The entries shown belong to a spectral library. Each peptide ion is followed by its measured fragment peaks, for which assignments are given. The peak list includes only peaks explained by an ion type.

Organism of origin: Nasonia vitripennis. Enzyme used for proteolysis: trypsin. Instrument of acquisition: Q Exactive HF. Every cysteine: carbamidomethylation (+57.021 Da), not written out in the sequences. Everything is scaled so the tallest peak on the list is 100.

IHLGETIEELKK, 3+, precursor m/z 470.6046
102.055 <15> [imm. E]
110.071 <34> [imm. H]
129.102 <100> [y(1)-H2O]
130.086 <15> [y(1)-NH3]
147.112 <27> [y(1)]
251.149 <47> [b(2)]
364.232 <15> [b(3)]
388.291 <13> [y(3)]
517.334 <19> [y(4)]
628.367 <13> [y(5)-H2O]
633.336 <26> [b(6)-H2O]
646.375 <53> [y(5)]
651.344 <34> [b(6)]
759.463 <12> [y(6)]
Confidence: high

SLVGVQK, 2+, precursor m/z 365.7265
60.045 <2> [a(1)]
72.081 <17> [imm. V]
84.045 <3> [imm. Q-NH3]
84.081 <9> [imm. K-NH3]
86.097 <32> [imm. L/I]
101.071 <6> [imm. Q]
129.102 <15> [y(1)-H2O]
130.086 <5> [y(1)-NH3]
147.113 <9> [y(1)]
157.097 <4> [int(VG)]
173.128 <100> [a(2)]
185.165 <2> [int(LV-CO)]
201.123 <36> [b(2)]
213.160 <1> [int(LV)]
228.134 <3> [int(VQ)]
256.165 <3> [int(VGV)]
257.161 <5> [y(2)-H2O]
258.144 <10> [y(2)-NH3]
265.667 <3> [y(5)^2]
275.171 <10> [y(2)]
285.155 <4> [int(GVQ)]
374.238 <3> [y(3)]
384.222 <4> [int(VGVQ)]
431.259 <22> [y(4)]
530.329 <39> [y(5)]
Confidence: high

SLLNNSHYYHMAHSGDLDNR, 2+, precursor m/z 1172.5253
175.119 <34> [y(1)]
289.161 <100> [y(2)]
517.271 <46> [y(4)]
689.321 <12> [y(6)]
738.389 <11> [a(7)]
766.382 <22> [b(7)]
776.351 <27> [y(7)]
858.361 <12> [y(14)^2]
901.883 <13> [y(15)^2]
913.410 <37> [y(8)]
929.452 <30> [b(8)]
984.449 <39> [y(9)]
1015.929 <12> [y(17)^2]
1072.467 <18> [y(18)^2]
1092.515 <23> [b(9)]
1115.489 <35> [y(10)]
1164.021 <91> [precursor-NH3^2]
1229.568 <22> [b(10)]
1252.549 <40> [y(11)]
1360.611 <21> [b(11)]
1415.618 <48> [y(12)]
1431.642 <16> [b(12)]
1568.706 <14> [b(13)]
1578.667 <30> [y(13)]
1715.744 <14> [y(14)]
1827.789 <23> [b(16)]
2055.906 <39> [b(18)]
Confidence: high

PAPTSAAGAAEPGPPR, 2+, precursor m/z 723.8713
141.102 <33> [a(2)]
169.097 <42> [b(2)]
171.112 <29> [int(PT-CO)]
175.119 <46> [y(1)]
199.107 <28> [int(PT)]
357.175 <16> [int(APTS)]
428.212 <21> [int(PTSAA)]
523.300 <88> [y(5)]
639.823 <79> [y(14)^2]
652.343 <18> [y(6)]
714.868 <31> [precursor-H2O^2]
715.352 <24> [precursor-NH3^2]
794.417 <23> [y(8)]
851.438 <100> [y(9)]
922.475 <67> [y(10)]
993.517 <47> [y(11)]
1080.541 <54> [y(12)]
1181.583 <21> [y(13)]
1278.646 <37> [y(14)]
Confidence: high